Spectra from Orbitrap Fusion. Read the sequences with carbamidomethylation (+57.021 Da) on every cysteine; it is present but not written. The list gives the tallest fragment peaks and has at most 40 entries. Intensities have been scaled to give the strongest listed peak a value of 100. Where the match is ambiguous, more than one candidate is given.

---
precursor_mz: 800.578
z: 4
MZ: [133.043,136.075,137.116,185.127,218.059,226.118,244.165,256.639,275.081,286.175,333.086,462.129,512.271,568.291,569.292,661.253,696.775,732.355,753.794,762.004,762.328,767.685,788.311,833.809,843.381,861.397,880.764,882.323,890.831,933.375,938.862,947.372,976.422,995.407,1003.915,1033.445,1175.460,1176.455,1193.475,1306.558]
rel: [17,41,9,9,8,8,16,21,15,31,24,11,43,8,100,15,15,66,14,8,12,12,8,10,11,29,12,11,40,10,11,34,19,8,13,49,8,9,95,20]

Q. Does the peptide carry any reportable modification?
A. Yes (a heavy SILAC label on K1, a heavy SILAC label on K3 and a heavy SILAC label on R28).

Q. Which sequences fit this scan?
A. {"K[Label:13C(6)15N(2)]DK[Label:13C(6)15N(2)]DDDGGEDDDANCNLICGDEYGPETR[Label:13C(6)15N(4)]": "99%"}

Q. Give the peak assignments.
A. 133.043 -> immonium C(cam), 136.075 -> immonium Y, 185.127 -> y_1, 218.059 -> internal CG, 256.639 -> y_4 2+, 275.081 -> internal NC, 286.175 -> y_2, 333.086 -> internal CGD, 462.129 -> internal CGDE, 512.271 -> y_4, 569.292 -> y_5, 661.253 -> b_12 2+, 696.775 -> b_13 2+, 732.355 -> y_6, 753.794 -> b_14 2+, 833.809 -> b_15 2+, 843.381 -> y_7-H2O, 861.397 -> y_7, 882.323 -> b_16-NH3 2+, 890.831 -> b_16 2+, 938.862 -> b_17-NH3 2+, 947.372 -> b_17 2+, 976.422 -> b_9, 995.407 -> b_18-NH3 2+, 1003.915 -> b_18 2+, 1033.445 -> y_9, 1175.460 -> y_10-H2O, 1176.455 -> y_10-NH3, 1193.475 -> y_10, 1306.558 -> y_11

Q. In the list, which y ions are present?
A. y1, y2, y4, y5, y6, y7, y9, y10 and y11.

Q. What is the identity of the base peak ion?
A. At m/z 569.292 the ion is y_5, which denotes the last 5 residues (GPETR), charge 1+.

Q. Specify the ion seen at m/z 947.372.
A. The ion observed at m/z 947.372 is b_17 2+. It represents the first 17 residues (KDKDDDGGEDDDANCNL), charge 2+.